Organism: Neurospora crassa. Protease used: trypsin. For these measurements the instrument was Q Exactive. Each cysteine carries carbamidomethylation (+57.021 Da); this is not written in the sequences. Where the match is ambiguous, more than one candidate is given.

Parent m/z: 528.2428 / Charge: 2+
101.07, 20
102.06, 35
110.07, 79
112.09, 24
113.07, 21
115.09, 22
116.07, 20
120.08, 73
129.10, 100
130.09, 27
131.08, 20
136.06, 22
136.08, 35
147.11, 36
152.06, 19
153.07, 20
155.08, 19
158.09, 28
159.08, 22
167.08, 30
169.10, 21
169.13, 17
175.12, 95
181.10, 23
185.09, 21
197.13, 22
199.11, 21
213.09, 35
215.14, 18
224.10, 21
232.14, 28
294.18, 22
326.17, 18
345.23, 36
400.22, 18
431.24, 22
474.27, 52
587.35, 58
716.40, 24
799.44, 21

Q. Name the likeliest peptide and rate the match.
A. AST[Phospho]ELELGR (confidence 99%)

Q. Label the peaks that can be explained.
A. 102.06 -> immonium E | 112.09 -> immonium R-NH3 | 131.08 -> a2 | 158.09 -> y1-NH3 | 159.08 -> b2 | 175.12 -> y1 | 232.14 -> y2 | 294.18 -> y5^2 | 345.23 -> y3 | 400.22 -> y7-H3PO4^2 | 474.27 -> y4 | 587.35 -> y5 | 716.40 -> y6 | 799.44 -> y7-H3PO4

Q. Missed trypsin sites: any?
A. Missed sites: 0.

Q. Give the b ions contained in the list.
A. b2.

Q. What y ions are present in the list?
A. y1, y2, y3, y4, y5 and y6.